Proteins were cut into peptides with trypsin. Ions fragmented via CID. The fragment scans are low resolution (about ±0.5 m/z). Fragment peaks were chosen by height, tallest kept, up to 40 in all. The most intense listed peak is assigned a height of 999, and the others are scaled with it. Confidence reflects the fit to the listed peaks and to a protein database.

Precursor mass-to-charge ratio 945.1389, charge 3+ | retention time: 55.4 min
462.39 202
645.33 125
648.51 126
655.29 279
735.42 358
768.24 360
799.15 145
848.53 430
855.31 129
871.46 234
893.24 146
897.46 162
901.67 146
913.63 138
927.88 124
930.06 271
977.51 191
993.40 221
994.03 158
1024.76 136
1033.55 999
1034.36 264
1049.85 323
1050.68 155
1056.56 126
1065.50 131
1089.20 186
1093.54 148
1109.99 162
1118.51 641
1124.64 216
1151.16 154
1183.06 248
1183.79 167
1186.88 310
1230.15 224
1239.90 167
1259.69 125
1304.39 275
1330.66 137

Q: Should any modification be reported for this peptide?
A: Yes - carbamidomethylation on C12.

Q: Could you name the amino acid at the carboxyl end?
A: Arginine, symbol R.

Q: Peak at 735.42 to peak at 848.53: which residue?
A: The gap comes to 113.11. The residue that fits is leucine or isoleucine (L/I), residue mass 113.08.

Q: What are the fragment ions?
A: 462.39 is y4 | 648.51 is y6 +DA | 735.42 is y7 +S | 848.53 is y8 +L | 977.51 is y9 +E | 1124.64 is y10 +F | 927.88 is y16(2+) | 1033.55 is y18(2+) +PD | 1118.51 is y20(2+) +GL | 1183.06 is y21(2+) +E | 1239.90 is y22(2+) +I | 1304.39 is y23(2+) +E | 1049.85 is b18(2+) | 1093.54 is b19(2+) +S | 1151.16 is b20(2+) +D | 1186.88 is b21(2+) +A | 1230.15 is b22(2+) +S

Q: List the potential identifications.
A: {"ILEIEGLPDLKC[Carbamidomethyl]EQAFELSDASAER": 0.99}

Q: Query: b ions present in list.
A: b18, b19, b20, b21 and b22.

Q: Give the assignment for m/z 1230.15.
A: You are looking at b22(2+) at m/z 1230.15, which corresponds to the first 22 residues (ILEIEGLPDLKCEQAFELSDAS), charge 2+.

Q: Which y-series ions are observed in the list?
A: y4, y6, y7, y8, y9, y10, y16, y18, y20, y21, y22 and y23.